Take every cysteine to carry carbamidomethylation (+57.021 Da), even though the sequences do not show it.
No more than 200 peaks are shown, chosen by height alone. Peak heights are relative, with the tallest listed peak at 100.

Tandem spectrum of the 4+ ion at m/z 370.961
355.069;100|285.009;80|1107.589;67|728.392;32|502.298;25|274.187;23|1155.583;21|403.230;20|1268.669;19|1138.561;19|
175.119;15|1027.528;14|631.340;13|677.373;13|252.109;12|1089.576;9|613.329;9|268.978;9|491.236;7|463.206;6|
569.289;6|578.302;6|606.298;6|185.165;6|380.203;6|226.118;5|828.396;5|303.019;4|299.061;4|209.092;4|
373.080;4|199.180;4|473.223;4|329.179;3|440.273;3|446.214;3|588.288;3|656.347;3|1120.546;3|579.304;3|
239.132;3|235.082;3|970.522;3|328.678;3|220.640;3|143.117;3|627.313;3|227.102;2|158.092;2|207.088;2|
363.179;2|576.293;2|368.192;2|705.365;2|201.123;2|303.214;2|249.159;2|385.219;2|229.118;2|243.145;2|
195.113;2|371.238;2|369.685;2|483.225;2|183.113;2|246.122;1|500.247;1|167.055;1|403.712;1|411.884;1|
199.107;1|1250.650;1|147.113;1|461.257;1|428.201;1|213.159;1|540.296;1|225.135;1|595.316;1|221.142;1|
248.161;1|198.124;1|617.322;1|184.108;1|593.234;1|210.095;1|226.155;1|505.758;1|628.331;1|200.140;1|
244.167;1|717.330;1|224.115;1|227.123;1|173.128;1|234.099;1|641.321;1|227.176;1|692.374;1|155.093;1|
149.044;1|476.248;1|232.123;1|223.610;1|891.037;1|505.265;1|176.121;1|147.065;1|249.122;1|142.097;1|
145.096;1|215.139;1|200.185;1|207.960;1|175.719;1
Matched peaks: 175.12 y1, 303.21 y2, 440.27 y3, 220.64 y3++, 656.35 y5, 328.68 y5++, 828.40 y7, 1027.53 y9, 1155.58 y10, 578.30 y10++, 1268.67 y11, 461.26 y12+++, 213.16 b2, 158.09 y1-NH3, 505.27 y9-H2O++, 505.76 y9-NH3++, 1138.56 y10-NH3, 569.29 y10-H2O++, 1250.65 y11-H2O, 185.17 a2, 176.12 y1 isotope, 221.14 y3++ isotope
Peptide: VLLQGK(me)GDSEHKR
Chance of being right: 90%
Other contenders: n/a
Chemical formula: C63H109N21O20 | Bond coverage: 9 of 12 | Observed mass: 1479.815 Da | Stretches of unproven order: G5-K6, G7-D8, S9-E10

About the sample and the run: Taxonomy: Homo sapiens. Experimental condition: material: kidney glomeruli (laser-microdissected, FFPE biopsy); clinical group: membranous nephropathy. Enzyme used for proteolysis: trypsin. The instrument was Q Exactive.